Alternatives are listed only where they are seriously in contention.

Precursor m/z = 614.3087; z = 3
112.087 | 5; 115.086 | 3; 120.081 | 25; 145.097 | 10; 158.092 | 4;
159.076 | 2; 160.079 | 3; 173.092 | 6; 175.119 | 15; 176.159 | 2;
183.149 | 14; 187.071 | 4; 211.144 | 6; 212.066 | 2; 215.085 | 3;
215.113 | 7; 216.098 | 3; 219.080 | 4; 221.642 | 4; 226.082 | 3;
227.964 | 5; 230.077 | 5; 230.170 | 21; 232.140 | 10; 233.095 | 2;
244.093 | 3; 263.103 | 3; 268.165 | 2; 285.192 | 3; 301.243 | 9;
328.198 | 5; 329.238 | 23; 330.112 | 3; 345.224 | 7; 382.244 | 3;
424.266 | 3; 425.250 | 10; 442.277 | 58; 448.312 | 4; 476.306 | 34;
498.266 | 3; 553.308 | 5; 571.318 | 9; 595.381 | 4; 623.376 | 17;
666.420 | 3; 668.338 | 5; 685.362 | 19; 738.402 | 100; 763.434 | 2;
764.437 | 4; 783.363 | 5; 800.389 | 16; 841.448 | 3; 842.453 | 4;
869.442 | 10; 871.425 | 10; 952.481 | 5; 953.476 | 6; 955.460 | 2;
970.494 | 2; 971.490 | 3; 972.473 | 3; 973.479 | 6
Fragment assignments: 738.402 -> b4+, 442.277 -> y4+, 476.306 -> b2+, 120.081 -> imm. F, 329.238 -> b1+, 230.170 -> cleaved tag, 685.362 -> y6+, 623.376 -> b3+, 800.389 -> y7+, 175.119 -> y1+, 183.149 -> int(PL-CO), 869.442 -> b5+, 145.097 -> int(TA-CO), 871.425 -> y8+, 232.140 -> y2+, 425.250 -> y4-NH3+, 301.243 -> a1+, 571.318 -> y5+, 215.113 -> y2-NH3+, 345.224 -> y3+, 173.092 -> int(TA), 211.144 -> int(PL), 953.476 -> b6-H2O+ M+1, 553.308 -> y5-H2O+, 230.077 -> int(DN), 783.363 -> y7-NH3+, 668.338 -> y6-NH3+, 328.198 -> y3-NH3+, 112.087 -> imm. R-NH3, 952.481 -> b6-H2O+, 221.642 -> y4++, 158.092 -> y1-NH3+, 595.381 -> a3+, 448.312 -> a2+, 187.071 -> int(AD), 215.085 -> int(MT-H2O), 244.093 -> int(NE), 972.473 -> y9+, 226.082 -> int(NE-H2O), 263.103 -> int(FD), 424.266 -> y4-H2O+, 971.490 -> b6+ M+1, 841.448 -> a5+, 216.098 -> int(NE-CO), 268.165 -> int(PLG), 970.494 -> b6+, 159.076 -> int(AD-CO), 233.095 -> int(MT)
Sequences that fit:
  (+229.16)-VFFDMTADNEPLGR	99%
Elemental formula: C79[13C]4H126N19[15N]O25S
Intensity explained: 91%
Cleavages seen: 13 of 13
Taxon: Drosophila melanogaster
Measured neutral mass: 1839.904 Da
Order taken from the database: none

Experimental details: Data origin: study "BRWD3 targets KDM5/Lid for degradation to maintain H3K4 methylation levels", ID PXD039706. Source organism: Drosophila melanogaster. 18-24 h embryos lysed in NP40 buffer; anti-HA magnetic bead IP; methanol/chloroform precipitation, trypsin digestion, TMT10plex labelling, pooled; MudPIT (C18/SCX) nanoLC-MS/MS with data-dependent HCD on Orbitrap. Recorded for this sample: material: embryos; time: 18-24 h after egg laying; extract: anti-HA immunoprecipitation; mixed conditions: BRWD3-HA IP and Oregon-R control IP, 3 replicates each. Digested with trypsin. MS/MS on Orbitrap Fusion, fragmentation by HCD.